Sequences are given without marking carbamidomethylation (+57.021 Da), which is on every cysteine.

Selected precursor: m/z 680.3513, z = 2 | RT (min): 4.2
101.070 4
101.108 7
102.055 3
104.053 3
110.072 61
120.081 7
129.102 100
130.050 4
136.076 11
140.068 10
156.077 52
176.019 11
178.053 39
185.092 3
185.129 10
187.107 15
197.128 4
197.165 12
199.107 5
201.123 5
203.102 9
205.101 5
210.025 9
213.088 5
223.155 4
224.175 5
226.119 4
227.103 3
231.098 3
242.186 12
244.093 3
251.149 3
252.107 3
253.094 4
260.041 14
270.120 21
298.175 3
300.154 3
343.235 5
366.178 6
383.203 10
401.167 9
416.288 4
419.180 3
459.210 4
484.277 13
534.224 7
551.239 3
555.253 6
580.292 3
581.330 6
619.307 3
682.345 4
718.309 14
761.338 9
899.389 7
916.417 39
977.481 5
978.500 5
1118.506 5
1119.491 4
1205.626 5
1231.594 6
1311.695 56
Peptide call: KLTTPTYGDLNH (prob. 99%)
Elemental formula: C60H94N16O20
Monoisotopic mass: 1358.6830 Da
Precursor mass error: +3.7 ppm
Explained intensity: 39%
Bond coverage: 9 of 11
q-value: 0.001
Fragment ions: a1 101.108, Imm-H 110.072, Imm-Y 136.076, y1 156.077, b2-H2O 224.175, b2 242.186, y2-H2O 252.107, y2-NH3 253.094, y2 270.120, int TTP 300.154, b3 343.235, y3-NH3 366.178, y3 383.203, y10-NH3²⁺ 551.239, y5 555.253, y6 718.309, y8-NH3 899.389, y8 916.417, b9 977.481, y10 1118.506, y11 1231.594

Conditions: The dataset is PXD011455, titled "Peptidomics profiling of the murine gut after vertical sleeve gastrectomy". In terms of species, the sample is from Mus musculus. Experimental condition: extract: 80% acetonitrile supernatant, HLB solid phase extraction, reduced and alkylated peptides. The peptides were measured without protease digestion. Analysis was carried out on Q Exactive.